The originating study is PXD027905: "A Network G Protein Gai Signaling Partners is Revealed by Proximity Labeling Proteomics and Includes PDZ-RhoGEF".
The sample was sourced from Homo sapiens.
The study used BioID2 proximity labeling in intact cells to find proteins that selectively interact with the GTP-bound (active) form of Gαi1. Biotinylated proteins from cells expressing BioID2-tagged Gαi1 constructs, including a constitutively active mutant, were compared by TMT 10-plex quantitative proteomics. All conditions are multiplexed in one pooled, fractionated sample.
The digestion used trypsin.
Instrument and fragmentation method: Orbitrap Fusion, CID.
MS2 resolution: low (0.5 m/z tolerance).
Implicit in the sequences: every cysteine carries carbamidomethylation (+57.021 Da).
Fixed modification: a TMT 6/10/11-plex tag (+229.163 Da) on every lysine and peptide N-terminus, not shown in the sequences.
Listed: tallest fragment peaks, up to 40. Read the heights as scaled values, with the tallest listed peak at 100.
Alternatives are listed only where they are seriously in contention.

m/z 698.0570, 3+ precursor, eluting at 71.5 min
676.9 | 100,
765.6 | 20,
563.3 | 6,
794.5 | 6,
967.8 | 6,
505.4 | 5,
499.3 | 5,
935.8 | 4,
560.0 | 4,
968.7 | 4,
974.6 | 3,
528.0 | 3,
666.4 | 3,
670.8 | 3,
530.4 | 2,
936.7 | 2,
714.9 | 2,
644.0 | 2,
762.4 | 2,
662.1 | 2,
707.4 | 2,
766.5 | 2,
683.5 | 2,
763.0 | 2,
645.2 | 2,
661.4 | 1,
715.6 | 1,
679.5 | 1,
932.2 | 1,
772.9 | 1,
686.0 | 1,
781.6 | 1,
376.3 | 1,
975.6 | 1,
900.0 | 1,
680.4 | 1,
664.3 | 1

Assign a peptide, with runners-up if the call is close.
AM[+15.9949]DTPKPAVSDEK, very strong

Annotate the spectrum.
  505.4 y2
  560.0 b6^2
  563.3 b3
  644.0 b8^2
  666.4 y8^2
  714.9 y9^2
  765.6 y10^2
  794.5 b11^2
  974.6 y7
  975.6 y7 iso1

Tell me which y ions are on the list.
y2, y7, y8, y9 and y10.

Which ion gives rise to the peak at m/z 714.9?
m/z 714.9 is labelled y9^2, which refers to the last 9 residues (PKPAVSDEK), charge 2+.

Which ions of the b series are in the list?
b3, b6, b8 and b11.

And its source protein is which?
Proliferation marker protein Ki-67 (MKI67, P46013), residues 2386 to 2398.